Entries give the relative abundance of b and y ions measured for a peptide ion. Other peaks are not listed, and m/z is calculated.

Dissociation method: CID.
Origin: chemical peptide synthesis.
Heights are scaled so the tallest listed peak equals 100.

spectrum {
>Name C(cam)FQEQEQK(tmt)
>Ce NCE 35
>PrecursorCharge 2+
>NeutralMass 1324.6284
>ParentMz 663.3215
Peak|mz|height %|label
1|308.106|28.98|b2
2|376.276|76.81|y1
3|436.165|37.67|b3
4|445.743|1.45|y5++
5|504.334|95.65|y2
6|509.772|15.94|y6++
7|565.208|49.27|b4
8|583.306|17.40|y7++
9|633.377|100.00|y3
10|693.266|33.33|b5
11|761.435|76.81|y4
12|822.309|49.27|b6
13|890.478|63.77|y5
14|950.367|42.04|b7
15|1018.537|36.23|y6
}

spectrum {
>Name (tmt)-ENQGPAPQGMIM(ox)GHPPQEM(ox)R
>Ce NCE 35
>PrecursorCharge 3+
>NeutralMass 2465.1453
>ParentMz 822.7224
Peak|mz|height %|label
1|387.184|13.33|y6++
2|601.314|6.67|b3
3|658.336|13.33|b4
4|676.308|13.33|y5
5|679.804|20.00|y11++
6|708.315|6.67|y12++
7|755.389|13.33|b5
8|773.361|100.00|y6
9|826.426|26.66|b6
10|847.403|53.32|b14++
11|967.441|6.67|y8
12|1051.537|13.33|b8
13|1073.006|33.33|b18++
14|1114.477|13.33|y9
15|1239.599|6.67|b10
16|1352.683|13.33|b11
}

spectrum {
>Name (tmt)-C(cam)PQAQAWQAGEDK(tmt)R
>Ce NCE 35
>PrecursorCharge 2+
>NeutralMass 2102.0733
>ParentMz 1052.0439
Peak|mz|height %|label
1|390.201|21.00|b1
2|516.785|1.00|y7++
3|532.377|100.00|y2
4|615.312|9.00|b3
5|647.404|10.00|y3
6|686.349|10.00|b4
7|709.373|1.00|y10++
8|744.891|3.00|y11++
9|776.446|2.00|y4
10|814.408|24.00|b5
11|833.468|11.00|y5
12|857.447|50.00|y13++
13|885.445|21.00|b6
14|904.505|16.00|y6
15|964.988|13.00|b13++
16|1032.564|5.00|y7
17|1071.524|11.00|b7
18|1199.583|17.00|b8
19|1218.643|17.00|y8
20|1270.620|11.00|b9
21|1289.680|17.00|y9
22|1327.641|3.00|b10
23|1417.739|8.00|y10
24|1456.684|11.00|b11
25|1488.776|8.00|y11
26|1571.711|75.00|b12
27|1616.834|1.00|y12
28|1713.887|33.01|y13
29|1928.969|5.00|b13
}

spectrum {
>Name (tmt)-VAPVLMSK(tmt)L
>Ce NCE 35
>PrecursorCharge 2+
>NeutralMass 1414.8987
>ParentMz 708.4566
Peak|mz|height %|label
1|329.239|46.00|b1
2|400.276|50.98|b2
3|489.360|8.00|y2
4|497.328|3.00|b3
5|544.341|3.00|y8++
6|576.392|22.00|y3
7|596.397|17.00|b4
8|642.909|49.00|b8++
9|709.481|2.00|b5
10|820.516|17.00|y5
11|840.521|10.00|b6
12|919.585|5.00|y6
13|927.553|4.00|b7
14|1016.638|100.00|y7
15|1087.675|54.98|y8
}

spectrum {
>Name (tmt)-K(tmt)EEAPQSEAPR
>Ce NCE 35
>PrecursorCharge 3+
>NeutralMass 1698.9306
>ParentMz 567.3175
Peak|mz|height %|label
1|175.119|6.42|y1
2|272.172|6.42|y2
3|280.145|4.59|y5++
4|294.218|4.59|b1++
5|343.209|35.79|y3
6|344.175|13.76|y6++
7|358.739|17.43|b2++
8|392.701|9.17|y7++
9|423.260|66.99|b3++
10|428.220|1.83|y8++
11|458.779|36.69|b4++
12|472.251|3.67|y4
13|492.741|22.02|y9++
14|507.305|5.51|b5++
15|557.262|100.00|y10++
16|559.283|18.35|y5
17|571.335|10.09|b6++
18|587.428|3.67|b1
19|614.851|11.01|b7++
20|679.372|91.75|b8++
21|687.342|6.42|y6
22|714.890|59.62|b9++
23|716.471|6.42|b2
24|763.417|12.84|b10++
25|784.395|33.03|y7
26|845.513|5.51|b3
27|855.432|18.35|y8
28|916.550|13.76|b4
29|984.474|10.09|y9
30|1113.517|2.75|y10
}

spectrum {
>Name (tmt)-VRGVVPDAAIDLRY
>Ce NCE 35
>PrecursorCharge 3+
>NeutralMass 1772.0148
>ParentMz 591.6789
Peak|mz|height %|label
1|321.218|2.00|b4++
2|370.753|3.00|b5++
3|419.279|1.00|b6++
4|451.266|60.99|y3
5|476.793|27.00|b7++
6|512.311|6.00|b8++
7|517.269|2.00|y9++
8|547.830|14.00|b9++
9|566.293|2.00|y4
10|604.372|4.00|b10++
11|641.430|1.00|b4
12|661.885|100.00|b11++
13|679.377|2.00|y5
14|718.427|2.00|b12++
15|740.498|6.00|b5
16|750.414|2.00|y6
17|821.452|9.00|y7
18|936.479|1.00|y8
19|1033.531|2.00|y9
20|1094.652|1.00|b9
}